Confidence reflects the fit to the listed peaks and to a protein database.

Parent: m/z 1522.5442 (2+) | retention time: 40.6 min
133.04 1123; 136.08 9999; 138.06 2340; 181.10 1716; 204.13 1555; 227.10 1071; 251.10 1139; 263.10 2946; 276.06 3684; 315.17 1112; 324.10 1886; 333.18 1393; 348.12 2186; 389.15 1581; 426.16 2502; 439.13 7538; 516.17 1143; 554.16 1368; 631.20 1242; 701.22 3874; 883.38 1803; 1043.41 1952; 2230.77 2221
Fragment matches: 133.04 = immonium C(cam), 136.08 = immonium Y, 204.13 = y2, 227.10 = int. PE, 263.10 = b2, 276.06 = int. C[Carbamidomethyl]D, 315.17 = y3-H2O, 324.10 = int. YC[Carbamidomethyl], 333.18 = y3, 389.15 = int. C[Carbamidomethyl]DI, 426.16 = b3, 439.13 = int. DYC[Carbamidomethyl], 516.17 = int. PEC[Carbamidomethyl]E, 554.16 = int. DYC[Carbamidomethyl]D, 631.20 = int. PEC[Carbamidomethyl]ED, 701.22 = b5, 883.38 = y8, 1043.41 = y9, 2230.77 = y18
Best match: FDYC[Carbamidomethyl]DIPEC[Carbamidomethyl]EDEC[Carbamidomethyl]MHC[Carbamidomethyl]SGENYEGK
Match confidence: 0.90
Modified residues: carbamidomethylation on C4, carbamidomethylation on C9, carbamidomethylation on C13 and carbamidomethylation on C16
Formula: C123H174N32O49S5
Calculated monoisotopic mass: 3043.0711 Da
Matched intensity: 87%
Backbone bonds with an ion: 8 of 23
Taxon: Equus caballus
Order not shown by the fragments: F1-D2, C4-D5, P7-H15, S17-Y21, G23-K24

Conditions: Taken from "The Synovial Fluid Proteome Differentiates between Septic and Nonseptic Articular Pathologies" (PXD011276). Species sampled: Equus caballus. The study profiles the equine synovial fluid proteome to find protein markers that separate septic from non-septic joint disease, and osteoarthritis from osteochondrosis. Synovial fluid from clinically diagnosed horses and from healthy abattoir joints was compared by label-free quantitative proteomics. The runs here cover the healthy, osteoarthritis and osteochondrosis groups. Conditions of this sample: material: synovial fluid; health: osteochondrosis; extract: ProteoMiner low-abundance protein enrichment, on-bead tryptic digest. The peptides result from digestion with trypsin. Instrument | Q Exactive.